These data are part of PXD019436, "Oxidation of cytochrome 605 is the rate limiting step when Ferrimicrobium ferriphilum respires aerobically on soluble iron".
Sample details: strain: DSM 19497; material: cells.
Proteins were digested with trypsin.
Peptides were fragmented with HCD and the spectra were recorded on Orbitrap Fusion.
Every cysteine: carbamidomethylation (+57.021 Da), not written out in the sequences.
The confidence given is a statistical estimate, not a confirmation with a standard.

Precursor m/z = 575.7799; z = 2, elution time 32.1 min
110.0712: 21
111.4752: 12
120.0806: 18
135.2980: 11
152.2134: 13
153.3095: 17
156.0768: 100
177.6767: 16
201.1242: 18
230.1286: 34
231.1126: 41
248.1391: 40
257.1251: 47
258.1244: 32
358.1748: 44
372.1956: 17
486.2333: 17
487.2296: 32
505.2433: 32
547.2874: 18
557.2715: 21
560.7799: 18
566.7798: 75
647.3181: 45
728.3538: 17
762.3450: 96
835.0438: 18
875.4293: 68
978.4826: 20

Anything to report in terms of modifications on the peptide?
The answer is no.

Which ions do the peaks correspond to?
156.0768 is y1, 257.1251 is y2, 358.1748 is y3, 505.2433 is y4, 647.3181 is y6, 762.3450 is y7, 875.4293 is y8, 487.2296 is y4-H2O, 258.1244 is b2-H2O, 372.1956 is b3-NH3, 486.2333 is b4-H2O, 557.2715 is b5-H2O, 248.1391 is a2, 566.7798 is precursor-H2O²⁺, 110.0712 is Imm-H, 120.0806 is Imm-F

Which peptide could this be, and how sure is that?
QFIDAAFTTH (very high)